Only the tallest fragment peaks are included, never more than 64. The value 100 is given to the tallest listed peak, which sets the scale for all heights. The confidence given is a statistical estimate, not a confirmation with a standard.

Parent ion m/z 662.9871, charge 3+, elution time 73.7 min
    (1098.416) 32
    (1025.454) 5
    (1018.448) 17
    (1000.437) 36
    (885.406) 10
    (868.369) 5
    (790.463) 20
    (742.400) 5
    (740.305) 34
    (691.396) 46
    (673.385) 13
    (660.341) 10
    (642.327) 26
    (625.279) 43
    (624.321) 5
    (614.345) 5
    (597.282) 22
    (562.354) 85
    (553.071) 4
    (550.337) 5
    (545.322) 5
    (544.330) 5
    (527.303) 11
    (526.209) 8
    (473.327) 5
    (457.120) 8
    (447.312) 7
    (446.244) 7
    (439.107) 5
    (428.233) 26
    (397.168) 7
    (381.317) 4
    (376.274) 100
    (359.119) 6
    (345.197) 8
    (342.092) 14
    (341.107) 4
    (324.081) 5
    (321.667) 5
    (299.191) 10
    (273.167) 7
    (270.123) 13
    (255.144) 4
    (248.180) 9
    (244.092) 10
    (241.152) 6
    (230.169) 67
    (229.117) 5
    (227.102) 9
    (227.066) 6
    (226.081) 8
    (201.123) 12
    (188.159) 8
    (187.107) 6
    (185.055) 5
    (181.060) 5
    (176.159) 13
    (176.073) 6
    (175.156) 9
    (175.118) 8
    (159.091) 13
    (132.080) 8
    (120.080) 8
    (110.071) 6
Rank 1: [TMT6plex]-S[Phospho]EVDQDDVVEWK[TMT6plex]
ID confidence: 0.99
Monoisotopic mass: 1985.9389 Da | Explained intensity: 71% | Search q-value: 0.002 | Protein: Activity-dependent neuroprotector homeobox protein (ADNP, Q9H2P0) | Position in protein: 955-966 | Precursor neutral mass: 1985.939 Da | Peptide ends: one end was not made by the enzyme | Order not shown by the fragments: none
Marked peaks:
Imm-W: 159.09
internal EV-CO: 201.12
internal EV: 229.12
cleaved tag: 230.17
internal DQ: 244.09
y2-NH3++: 273.17
internal DQD: 359.12
y1: 376.27
b1: 397.17
b2-H3PO4: 428.23
b2: 526.21
b3-H3PO4: 527.30
y2-NH3: 545.32
y2: 562.35
a3: 597.28
y8++: 624.32
b3: 625.28
b4-H3PO4: 642.33
y3-H2O: 673.39
y3: 691.40
b4: 740.31
y4: 790.46
b5: 868.37
b6-H3PO4: 885.41
b7-H3PO4: 1000.44
b7: 1098.42

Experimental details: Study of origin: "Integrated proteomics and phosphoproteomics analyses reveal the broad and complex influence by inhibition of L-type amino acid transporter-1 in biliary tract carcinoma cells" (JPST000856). Taxonomy: Homo sapiens. Protease for the digest: trypsin. The instrument in this experiment was Q Exactive.